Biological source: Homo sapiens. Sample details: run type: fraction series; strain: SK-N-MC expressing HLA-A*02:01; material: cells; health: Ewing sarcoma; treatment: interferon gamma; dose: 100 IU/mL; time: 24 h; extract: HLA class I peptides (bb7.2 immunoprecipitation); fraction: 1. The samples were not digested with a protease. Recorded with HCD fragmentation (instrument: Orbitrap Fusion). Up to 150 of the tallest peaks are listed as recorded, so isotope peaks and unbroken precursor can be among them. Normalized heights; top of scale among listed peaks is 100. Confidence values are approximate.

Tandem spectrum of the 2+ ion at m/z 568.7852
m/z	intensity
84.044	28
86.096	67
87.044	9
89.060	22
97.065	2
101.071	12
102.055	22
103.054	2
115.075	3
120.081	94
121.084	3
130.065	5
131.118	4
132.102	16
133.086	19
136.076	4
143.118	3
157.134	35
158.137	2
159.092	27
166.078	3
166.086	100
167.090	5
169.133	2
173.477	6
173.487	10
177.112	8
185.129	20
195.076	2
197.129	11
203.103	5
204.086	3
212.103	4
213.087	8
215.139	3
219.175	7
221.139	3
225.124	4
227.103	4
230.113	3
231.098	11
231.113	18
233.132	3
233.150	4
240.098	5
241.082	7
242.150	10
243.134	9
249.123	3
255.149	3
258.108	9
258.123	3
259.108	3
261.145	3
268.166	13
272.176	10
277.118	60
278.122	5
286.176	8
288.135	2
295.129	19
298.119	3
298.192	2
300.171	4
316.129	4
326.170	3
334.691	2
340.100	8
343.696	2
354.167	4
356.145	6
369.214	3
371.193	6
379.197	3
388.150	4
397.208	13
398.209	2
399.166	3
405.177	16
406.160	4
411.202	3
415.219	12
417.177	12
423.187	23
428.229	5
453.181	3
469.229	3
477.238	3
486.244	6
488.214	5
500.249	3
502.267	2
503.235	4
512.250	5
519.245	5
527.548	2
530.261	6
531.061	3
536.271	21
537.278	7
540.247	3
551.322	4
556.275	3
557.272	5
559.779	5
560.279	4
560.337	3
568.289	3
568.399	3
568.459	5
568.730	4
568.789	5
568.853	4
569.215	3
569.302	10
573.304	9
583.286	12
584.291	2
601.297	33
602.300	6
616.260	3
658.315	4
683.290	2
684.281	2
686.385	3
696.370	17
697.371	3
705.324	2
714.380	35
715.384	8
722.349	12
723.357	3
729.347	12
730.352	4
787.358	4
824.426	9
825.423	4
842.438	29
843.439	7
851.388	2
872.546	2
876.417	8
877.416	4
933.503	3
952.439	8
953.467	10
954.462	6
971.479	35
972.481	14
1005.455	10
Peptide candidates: {"ALTEWLQEF": 0.99}
Modified residues: none | Elemental formula: C54H77N11O16 | Precursor error: +0.8 ppm | Share of listed intensity explained: 73% | Cleavages seen: 7 of 8 | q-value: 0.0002 | Protein: Protein O-GlcNAcase (OGA, O60502) | Protein positions: 383-391 | Neutral mass: 1135.556 Da | Residues the ladder does not order: A1-L2
Fragment assignments: imm. E-H2O at 84.044 | imm. L/I at 86.096 | imm. Q at 101.071 | imm. E at 102.055 | imm. F at 120.081 | imm. F M+1 at 121.084 | a2 at 157.134 | a2 M+1 at 158.137 | imm. W at 159.092 | y1 at 166.086 | y1 M+1 at 167.090 | b2 at 185.129 | internal LT-H2O at 197.129 | internal TE-CO at 203.103 | internal TE-H2O at 213.087 | internal LT at 215.139 | internal QE-CO at 230.113 | internal TE at 231.098 | internal QE-H2O at 240.098 | internal LQ at 242.150 | internal QE at 258.108 | b3-H2O at 268.166 | internal WL-CO at 272.176 | y2-H2O at 277.118 | y2-H2O M+1 at 278.122 | b3 at 286.176 | internal EW-CO at 288.135 | y2 at 295.129 | internal EW-H2O at 298.119 | internal WL at 300.171 | internal EW at 316.129 | internal LQE at 371.193 | b4-H2O at 397.208 | b4-H2O M+1 at 398.209 | internal TEW-H2O at 399.166 | y3-H2O at 405.177 | y3-NH3 at 406.160 | b4 at 415.219 | internal TEW at 417.177 | y3 at 423.187 | internal WLQ at 428.229 | y4-NH3 at 519.245 | internal LTEW at 530.261 | y4 at 536.271 | y4 M+1 at 537.278 | internal EWLQ at 557.272 | parent-H2O(2+) at 559.779 | parent-H2O(2+) M+1 at 560.279 | a5 at 573.304 | b5-H2O at 583.286 | b5-H2O M+1 at 584.291 | b5 at 601.297 | b5 M+1 at 602.300 | a6 at 686.385 | b6-H2O at 696.370 | b6-H2O M+1 at 697.371 | y5-NH3 at 705.324 | b6 at 714.380 | b6 M+1 at 715.384 | y5 at 722.349 | y5 M+1 at 723.357 | b7-H2O at 824.426 | b7-H2O M+1 at 825.423 | b7 at 842.438 | b7 M+1 at 843.439 | y6 at 851.388 | y7 at 952.439 | b8-H2O at 953.467 | b8-H2O M+1 at 954.462 | b8 at 971.479 | b8 M+1 at 972.481